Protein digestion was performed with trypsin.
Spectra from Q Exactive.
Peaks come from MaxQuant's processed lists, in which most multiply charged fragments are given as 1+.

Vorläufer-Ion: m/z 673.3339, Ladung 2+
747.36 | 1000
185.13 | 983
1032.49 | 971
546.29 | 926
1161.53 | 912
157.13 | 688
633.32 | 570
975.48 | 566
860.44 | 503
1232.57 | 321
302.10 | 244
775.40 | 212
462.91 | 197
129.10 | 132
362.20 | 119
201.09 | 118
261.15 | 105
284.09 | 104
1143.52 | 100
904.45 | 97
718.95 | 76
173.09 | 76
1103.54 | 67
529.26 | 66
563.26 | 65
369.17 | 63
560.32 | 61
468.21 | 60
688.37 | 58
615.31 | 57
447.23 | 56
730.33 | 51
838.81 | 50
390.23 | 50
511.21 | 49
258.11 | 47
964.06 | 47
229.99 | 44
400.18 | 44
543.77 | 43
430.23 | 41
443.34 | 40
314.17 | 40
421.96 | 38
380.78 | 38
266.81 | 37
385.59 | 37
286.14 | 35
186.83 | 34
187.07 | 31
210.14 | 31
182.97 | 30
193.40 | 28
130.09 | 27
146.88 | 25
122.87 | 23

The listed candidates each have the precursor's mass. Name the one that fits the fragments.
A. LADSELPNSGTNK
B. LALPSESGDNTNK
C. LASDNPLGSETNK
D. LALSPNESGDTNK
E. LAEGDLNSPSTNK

The answer is E. Per candidate, the matched b and y ions number 5 for A, 5 for B, 5 for C, 5 for D and 12 for E.

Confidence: confident
Peak assignments: 261.15 (y2) | 362.20 (y3) | 546.29 (y5) | 633.32 (y6) | 747.36 (y7) | 860.44 (y8) | 975.48 (y9) | 1032.49 (y10) | 1161.53 (y11) | 1232.57 (y12) | 185.13 (b2) | 314.17 (b3) | 129.10 (y1-H2O) | 130.09 (y1-NH3) | 529.26 (y5-NH3) | 615.31 (y6-H2O) | 730.33 (y7-NH3) | 1143.52 (y11-H2O) | 468.21 (b5-H2O) | 157.13 (a2) | 173.09 (internal-AE-CO) | 187.07 (internal-EG) | 201.09 (internal-AE) | 258.11 (internal-AEG) | 284.09 (internal-EGD-H2O) | 286.14 (internal-GDL) | 302.10 (internal-EGD) | 400.18 (internal-GDLN)